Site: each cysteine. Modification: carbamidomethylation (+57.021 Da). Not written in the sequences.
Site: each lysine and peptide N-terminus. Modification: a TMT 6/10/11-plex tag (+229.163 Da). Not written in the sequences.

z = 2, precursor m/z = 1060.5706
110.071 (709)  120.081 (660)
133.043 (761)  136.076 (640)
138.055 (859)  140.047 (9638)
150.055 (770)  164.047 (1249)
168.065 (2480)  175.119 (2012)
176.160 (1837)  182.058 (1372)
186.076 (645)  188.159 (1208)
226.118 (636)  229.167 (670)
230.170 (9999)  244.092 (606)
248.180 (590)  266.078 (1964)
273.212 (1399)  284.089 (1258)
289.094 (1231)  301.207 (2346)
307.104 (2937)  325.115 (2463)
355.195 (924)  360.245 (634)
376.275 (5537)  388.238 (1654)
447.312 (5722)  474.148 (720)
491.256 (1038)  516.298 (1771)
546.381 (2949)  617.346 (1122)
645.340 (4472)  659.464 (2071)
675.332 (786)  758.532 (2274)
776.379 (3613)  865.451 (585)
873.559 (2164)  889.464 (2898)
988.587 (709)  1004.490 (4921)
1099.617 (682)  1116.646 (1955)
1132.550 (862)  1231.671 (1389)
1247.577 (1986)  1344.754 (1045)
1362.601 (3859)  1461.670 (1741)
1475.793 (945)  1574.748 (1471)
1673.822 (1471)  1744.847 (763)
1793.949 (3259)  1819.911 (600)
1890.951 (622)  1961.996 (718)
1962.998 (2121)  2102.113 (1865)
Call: ASQEMLDQDDVLVAK [99%]
Mods: only the fixed ones
Precursor error: +1.4 ppm
Matched intensity: 61%
Species: Nematostella vectensis
Observed mass: 2119.127 Da
Interpreted peaks: 230.170 (tag ion); 244.092 (DQ internal); 273.212 (a1+); 301.207 (b1+); 360.245 (a2+); 376.275 (y1+); 388.238 (b2+); 447.312 (y2+); 474.148 (DQDD internal); 516.298 (b3+); 546.381 (y3+); 617.346 (a4+); 645.340 (b4+); 659.464 (y4+); 758.532 (y5+); 776.379 (b5+); 873.559 (y6+); 889.464 (b6+); 988.587 (y7+); 1004.490 (b7+); 1099.617 (y8-NH3+); 1116.646 (y8+); 1132.550 (b8+); 1231.671 (y9+); 1247.577 (b9+); 1344.754 (y10+); 1362.601 (b10+); 1461.670 (b11+); 1475.793 (y11+); 1574.748 (b12+); 1673.822 (b13+); 1744.847 (b14+); 1819.911 (y14+)

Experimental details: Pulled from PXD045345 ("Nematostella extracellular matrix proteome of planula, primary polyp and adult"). Sample species: Nematostella vectensis. Sample conditions: material: decellularized mesoglea (extracellular matrix). Proteins were cut into peptides with trypsin. Data were collected on Q Exactive.